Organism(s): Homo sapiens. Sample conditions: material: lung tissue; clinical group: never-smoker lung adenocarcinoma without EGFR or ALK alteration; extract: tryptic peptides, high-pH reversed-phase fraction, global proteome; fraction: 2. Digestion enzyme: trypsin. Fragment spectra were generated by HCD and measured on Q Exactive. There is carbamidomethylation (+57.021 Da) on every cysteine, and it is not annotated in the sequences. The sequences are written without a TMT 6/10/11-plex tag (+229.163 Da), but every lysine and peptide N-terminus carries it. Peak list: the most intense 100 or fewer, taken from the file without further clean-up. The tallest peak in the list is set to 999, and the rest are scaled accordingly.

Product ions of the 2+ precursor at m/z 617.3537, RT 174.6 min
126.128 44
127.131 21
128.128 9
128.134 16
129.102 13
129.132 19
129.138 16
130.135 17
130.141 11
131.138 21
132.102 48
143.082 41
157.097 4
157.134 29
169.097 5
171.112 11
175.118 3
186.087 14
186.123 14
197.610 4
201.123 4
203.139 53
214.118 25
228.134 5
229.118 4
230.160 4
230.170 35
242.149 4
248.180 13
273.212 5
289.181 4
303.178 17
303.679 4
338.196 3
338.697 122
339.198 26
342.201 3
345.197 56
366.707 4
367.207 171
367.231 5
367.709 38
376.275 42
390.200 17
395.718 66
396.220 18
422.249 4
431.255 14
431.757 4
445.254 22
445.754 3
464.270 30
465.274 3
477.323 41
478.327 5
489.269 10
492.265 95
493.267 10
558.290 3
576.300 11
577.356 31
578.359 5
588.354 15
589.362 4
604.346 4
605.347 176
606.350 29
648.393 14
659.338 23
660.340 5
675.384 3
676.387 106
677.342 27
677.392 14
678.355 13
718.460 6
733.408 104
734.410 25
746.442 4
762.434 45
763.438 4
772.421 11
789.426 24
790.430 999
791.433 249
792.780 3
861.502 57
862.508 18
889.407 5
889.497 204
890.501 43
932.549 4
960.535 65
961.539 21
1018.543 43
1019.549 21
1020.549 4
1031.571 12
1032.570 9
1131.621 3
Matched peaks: 132.10: y1 | 203.14: y2 | 345.20: b1 | 492.27: b2 | 605.35: b3 | 676.39: b4 | 733.41: b5 | 790.43: b6 | 889.50: b7 | 960.54: b8 | 1031.57: b9 | 772.42: b6-H2O | 464.27: a2 | 577.36: a3 | 648.39: a4 | 762.43: a6 | 861.50: a7 | 129.10: GV-CO internal | 143.08: AA internal | 157.10: GV internal | 171.11: VA internal | 186.09: AGG internal | 214.12: GGV internal | 228.13: GVA internal | 242.15: LAG internal | 230.17: tag ion | 126.13: tag reporter | 127.13: tag reporter | 128.13: tag reporter | 128.13: tag reporter | 129.13: tag reporter | 129.14: tag reporter | 130.14: tag reporter | 130.14: tag reporter | 131.14: tag reporter | 465.27: a2+i | 493.27: b2+i | 578.36: a3+i | 606.35: b3+i | 677.39: b4+i | 734.41: b5+i | 763.44: a6+i | 791.43: b6+i | 862.51: a7+i | 890.50: b7+i | 961.54: b8+i | 1032.57: b9+i
Rank 1: DFLAGGVAAAI (prob. 0.99)
Chemical formula: C54[13C]4H93N12[15N]O16
Monoisotopic mass: 1232.6968 Da
Precursor mass error: -3.2 ppm
Matched intensity: 75%
Cleavages seen: 10 of 10
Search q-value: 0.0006
Protein: ADP/ATP translocase 2 (SLC25A5, P05141)
Protein's organism: Homo sapiens
Precursor neutral mass: 1232.693 Da
Residues whose order the peaks leave open: none